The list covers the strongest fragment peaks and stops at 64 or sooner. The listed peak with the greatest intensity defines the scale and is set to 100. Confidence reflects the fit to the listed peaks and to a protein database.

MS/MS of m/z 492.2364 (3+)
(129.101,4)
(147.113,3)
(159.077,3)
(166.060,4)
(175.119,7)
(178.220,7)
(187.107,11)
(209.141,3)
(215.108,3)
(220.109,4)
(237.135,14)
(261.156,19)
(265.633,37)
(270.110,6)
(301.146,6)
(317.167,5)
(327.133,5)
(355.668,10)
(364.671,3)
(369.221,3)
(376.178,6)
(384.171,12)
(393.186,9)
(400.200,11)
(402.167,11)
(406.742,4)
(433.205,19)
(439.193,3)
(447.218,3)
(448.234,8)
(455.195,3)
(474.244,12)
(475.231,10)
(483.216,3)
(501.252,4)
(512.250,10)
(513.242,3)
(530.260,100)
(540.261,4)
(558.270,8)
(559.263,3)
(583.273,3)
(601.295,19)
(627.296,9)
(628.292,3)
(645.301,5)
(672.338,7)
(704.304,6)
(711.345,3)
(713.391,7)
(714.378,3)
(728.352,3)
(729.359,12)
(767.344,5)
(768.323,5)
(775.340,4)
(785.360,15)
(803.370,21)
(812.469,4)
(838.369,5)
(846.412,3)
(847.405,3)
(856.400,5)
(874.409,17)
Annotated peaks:
147.11 → y1
261.16 → y3
376.18 → y4
433.21 → y5
530.26 → y6
265.63 → y6^2
601.30 → y7
672.34 → y8
729.36 → y9
237.14 → b2
400.20 → b3
501.25 → b4
558.27 → b5
645.30 → b6
803.37 → b8
874.41 → b9
129.10 → y1-18
187.11 → y2-17
512.25 → y6-18
711.35 → y9-18
540.26 → b5-18
627.30 → b6-18
364.67 → b7-18^2
785.36 → b8-18
393.19 → b8-18^2
856.40 → b9-18
209.14 → a2
846.41 → a9
159.08 → int TG
270.11 → int PGD
327.13 → int PGDG
Interpretation: VHYTGSTGAAPGDGGK
How sure: 0.99
Mods: none
Chemical formula: C62H95N19O23
Theoretical neutral mass: 1473.6848 Da
Bond coverage: 13 of 15
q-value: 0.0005
From protein: Uncharacterized protein (I4F81_007160, A0ACC3C331)
Observed mass: 1473.687 Da

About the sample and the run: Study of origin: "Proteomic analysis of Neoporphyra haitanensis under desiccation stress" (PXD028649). The sample material stems from Pyropia haitanensis. Sample conditions: material: thalli; treatment: desiccation to 5% relative water content. Protein cleavage by trypsin. The instrument was Orbitrap Fusion Lumos, and the fragmentation method was HCD.